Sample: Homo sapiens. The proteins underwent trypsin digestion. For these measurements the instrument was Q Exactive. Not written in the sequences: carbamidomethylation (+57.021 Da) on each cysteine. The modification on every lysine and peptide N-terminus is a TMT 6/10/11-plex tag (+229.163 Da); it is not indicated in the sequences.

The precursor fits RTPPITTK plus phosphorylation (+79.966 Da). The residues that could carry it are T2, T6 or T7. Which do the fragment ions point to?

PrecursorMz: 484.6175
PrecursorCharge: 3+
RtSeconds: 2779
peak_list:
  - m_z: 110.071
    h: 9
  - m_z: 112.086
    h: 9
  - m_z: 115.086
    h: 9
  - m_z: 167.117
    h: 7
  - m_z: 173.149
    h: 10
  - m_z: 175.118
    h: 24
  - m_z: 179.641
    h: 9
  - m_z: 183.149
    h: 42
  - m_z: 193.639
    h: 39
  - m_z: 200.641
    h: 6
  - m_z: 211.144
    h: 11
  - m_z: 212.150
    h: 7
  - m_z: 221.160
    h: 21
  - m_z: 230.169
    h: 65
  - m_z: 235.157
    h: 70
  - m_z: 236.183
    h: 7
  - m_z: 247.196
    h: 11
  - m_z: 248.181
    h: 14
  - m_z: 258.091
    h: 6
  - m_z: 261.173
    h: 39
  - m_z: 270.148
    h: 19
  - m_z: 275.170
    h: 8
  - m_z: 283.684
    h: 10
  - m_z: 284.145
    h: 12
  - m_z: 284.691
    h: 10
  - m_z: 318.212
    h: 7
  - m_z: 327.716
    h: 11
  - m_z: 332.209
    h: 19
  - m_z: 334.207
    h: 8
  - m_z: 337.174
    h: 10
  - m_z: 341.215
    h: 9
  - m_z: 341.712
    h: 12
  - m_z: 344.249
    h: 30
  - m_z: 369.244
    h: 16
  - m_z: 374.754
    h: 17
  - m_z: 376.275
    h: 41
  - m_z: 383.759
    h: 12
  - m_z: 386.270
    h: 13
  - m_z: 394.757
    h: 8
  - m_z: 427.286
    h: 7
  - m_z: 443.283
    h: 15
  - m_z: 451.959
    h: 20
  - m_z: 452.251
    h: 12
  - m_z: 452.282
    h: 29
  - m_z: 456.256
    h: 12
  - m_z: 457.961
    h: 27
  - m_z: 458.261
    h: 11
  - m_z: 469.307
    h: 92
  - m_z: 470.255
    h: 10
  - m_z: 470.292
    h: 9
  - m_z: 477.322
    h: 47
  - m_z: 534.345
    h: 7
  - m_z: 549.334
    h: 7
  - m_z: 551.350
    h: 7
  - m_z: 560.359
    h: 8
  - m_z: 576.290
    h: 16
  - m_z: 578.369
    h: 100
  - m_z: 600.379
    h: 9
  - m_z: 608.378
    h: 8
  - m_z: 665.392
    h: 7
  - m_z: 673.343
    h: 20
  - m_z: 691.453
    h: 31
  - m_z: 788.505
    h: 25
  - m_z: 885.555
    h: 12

It is on T2, making the peptide RT(ph)PPITTK. What is seen for y3 at 578.369, y4 at 691.453 and y5 at 788.505 fits T2 and does not fit T6. Ion evidence (y2 at 477.322, y3 at 578.369 and y4 at 691.453) fits T2, not T7.

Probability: 99%
Explained peaks: 112.086: imm(R-17), 183.149: internal PI-28, 193.639: b1^2+, 211.144: internal PI, 230.169: intact tag, 235.157: b2-98^2+, 283.684: b3-98^2+, 284.145: b2^2+, 332.209: b4-98^2+, 376.275: y1, 386.270: b1, 394.757: y5^2+, 443.283: y6^2+, 451.959: prec-98^3+, 469.307: b2-98, 477.322: y2, 560.359: y3-18, 578.369: y3, 691.453: y4, 788.505: y5, 885.555: y6